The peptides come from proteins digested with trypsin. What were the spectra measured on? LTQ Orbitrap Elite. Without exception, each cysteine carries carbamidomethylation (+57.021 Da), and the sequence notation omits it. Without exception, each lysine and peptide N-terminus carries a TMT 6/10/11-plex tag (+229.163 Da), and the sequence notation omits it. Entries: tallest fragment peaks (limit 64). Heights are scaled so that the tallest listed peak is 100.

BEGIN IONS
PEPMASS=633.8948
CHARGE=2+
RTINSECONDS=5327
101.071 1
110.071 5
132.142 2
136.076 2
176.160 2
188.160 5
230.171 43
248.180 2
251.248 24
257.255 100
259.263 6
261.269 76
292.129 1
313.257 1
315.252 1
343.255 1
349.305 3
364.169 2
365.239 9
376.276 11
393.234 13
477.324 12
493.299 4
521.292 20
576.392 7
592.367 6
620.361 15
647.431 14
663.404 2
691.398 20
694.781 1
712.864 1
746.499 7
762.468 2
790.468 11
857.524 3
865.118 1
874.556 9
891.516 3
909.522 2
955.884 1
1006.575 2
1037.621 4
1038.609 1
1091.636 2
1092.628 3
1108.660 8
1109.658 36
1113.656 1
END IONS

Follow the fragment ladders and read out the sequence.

Neutral mass 1265.775 Da (precursor m/z 633.8948, 2+).

Series: y; read from: C-terminus; start: water plus a proton (19.018):
y1 376.276: +357.258 = K(+229.16)
y2 477.324: +101.048 = T
y3 576.392: +99.068 = V
y4 647.431: +71.039 = A
y5 746.499: +99.068 = V
y6 874.556: +128.057 = Q
Going from the last y ion to the whole peptide (MH+): 392.23 = Y with the terminal +229.16

b ladder, starting at 1.007 for a proton, read from the N-terminus:
b1 393.234: +392.227 = Y with the terminal +229.16
b2 521.292: +128.058 = Q
b3 620.361: +99.069 = V
b4 691.398: +71.037 = A
b5 790.468: +99.070 = V
b6 891.516: +101.048 = T
What is left from the last b ion to MH+ less water: 357.26 = K(+229.16)

The peptide comes out as YQVAVTK, calculated mass 1265.775 Da.

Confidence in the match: 99%
Fragment assignments: 101.07 imm Q, 136.08 imm Y, 230.17 intact tag, 365.24 a1, 376.28 y1, 393.23 b1, 477.32 y2, 493.30 a2, 521.29 b2, 576.39 y3, 592.37 a3, 620.36 b3, 647.43 y4, 663.40 a4, 691.40 b4, 746.50 y5, 762.47 a5, 790.47 b5, 857.52 y6-NH3, 874.56 y6, 891.52 b6